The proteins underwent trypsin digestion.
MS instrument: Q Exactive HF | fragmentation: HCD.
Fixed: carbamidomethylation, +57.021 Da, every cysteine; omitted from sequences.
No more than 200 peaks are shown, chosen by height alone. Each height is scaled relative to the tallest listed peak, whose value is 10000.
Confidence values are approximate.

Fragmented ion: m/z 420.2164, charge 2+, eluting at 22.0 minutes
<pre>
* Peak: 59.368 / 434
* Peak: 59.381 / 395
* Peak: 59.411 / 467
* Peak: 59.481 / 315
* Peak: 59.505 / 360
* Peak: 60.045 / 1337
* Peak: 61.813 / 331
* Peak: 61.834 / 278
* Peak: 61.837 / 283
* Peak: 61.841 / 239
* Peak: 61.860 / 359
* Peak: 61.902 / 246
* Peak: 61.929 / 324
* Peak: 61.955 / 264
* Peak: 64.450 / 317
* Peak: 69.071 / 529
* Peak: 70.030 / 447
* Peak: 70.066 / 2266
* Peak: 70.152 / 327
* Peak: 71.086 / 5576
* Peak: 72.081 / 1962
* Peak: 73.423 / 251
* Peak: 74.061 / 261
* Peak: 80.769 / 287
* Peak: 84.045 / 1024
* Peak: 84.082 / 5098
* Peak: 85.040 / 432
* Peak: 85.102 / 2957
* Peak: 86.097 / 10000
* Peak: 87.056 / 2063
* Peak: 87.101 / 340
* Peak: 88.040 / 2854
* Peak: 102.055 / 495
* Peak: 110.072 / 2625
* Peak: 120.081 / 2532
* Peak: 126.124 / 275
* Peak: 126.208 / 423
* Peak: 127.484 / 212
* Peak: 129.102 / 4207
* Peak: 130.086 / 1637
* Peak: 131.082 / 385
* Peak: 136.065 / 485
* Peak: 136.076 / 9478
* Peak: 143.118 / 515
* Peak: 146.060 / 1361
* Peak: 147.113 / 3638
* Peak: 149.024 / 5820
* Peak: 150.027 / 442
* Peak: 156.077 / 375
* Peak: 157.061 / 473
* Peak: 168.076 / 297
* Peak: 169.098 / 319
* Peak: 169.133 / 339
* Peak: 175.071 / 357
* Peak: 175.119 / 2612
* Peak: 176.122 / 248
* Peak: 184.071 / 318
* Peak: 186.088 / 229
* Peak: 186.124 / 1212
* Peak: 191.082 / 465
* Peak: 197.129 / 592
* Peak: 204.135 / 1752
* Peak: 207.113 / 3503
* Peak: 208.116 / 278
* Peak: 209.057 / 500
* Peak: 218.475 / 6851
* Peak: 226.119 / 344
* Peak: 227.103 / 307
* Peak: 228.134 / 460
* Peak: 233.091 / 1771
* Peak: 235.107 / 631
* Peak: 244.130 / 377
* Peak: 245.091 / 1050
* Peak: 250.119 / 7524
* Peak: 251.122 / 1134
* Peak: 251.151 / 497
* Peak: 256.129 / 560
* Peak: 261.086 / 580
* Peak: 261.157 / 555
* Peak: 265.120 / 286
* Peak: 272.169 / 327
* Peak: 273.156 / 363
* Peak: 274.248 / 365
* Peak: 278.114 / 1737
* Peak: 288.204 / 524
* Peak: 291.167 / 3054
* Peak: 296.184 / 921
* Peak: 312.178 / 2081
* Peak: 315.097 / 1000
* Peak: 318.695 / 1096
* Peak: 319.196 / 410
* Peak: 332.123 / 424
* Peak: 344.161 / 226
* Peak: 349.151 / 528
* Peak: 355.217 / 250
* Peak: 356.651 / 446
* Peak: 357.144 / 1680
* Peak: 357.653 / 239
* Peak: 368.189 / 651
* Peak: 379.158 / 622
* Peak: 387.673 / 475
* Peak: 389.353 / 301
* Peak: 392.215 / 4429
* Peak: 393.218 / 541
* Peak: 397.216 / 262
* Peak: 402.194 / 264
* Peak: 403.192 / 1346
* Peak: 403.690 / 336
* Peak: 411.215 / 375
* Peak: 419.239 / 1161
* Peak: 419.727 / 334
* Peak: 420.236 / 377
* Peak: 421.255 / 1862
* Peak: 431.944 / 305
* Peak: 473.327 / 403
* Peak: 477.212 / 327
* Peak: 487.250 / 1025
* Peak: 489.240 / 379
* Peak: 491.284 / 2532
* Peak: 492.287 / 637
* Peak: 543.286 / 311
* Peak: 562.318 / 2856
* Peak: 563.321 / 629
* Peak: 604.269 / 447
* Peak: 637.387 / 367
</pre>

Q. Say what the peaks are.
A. 147.11 -> y1, 204.14 -> y2, 291.17 -> y3, 392.22 -> y4, 491.28 -> y5, 562.32 -> y6, 278.11 -> b2, 349.15 -> b3, 129.10 -> y1-H2O, 130.09 -> y1-NH3, 186.12 -> y2-H2O, 273.16 -> y3-H2O, 261.09 -> b2-NH3, 332.12 -> b3-NH3, 87.06 -> a1, 250.12 -> a2, 411.22 -> precursor-H2O 2+, 60.05 -> imm S, 72.08 -> imm V, 74.06 -> imm T, 84.08 -> imm K-NH3, 136.08 -> imm Y, 251.12 -> a2 iso1, 393.22 -> y4 iso1, 492.29 -> y5 iso1, 563.32 -> y6 iso1

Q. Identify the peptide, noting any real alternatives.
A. NYAVTSGK, confident

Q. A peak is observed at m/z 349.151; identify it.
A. m/z 349.151 is due to b3, that is, the first 3 residues (NYA), charge 1+.

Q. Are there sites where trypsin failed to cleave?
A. No, none.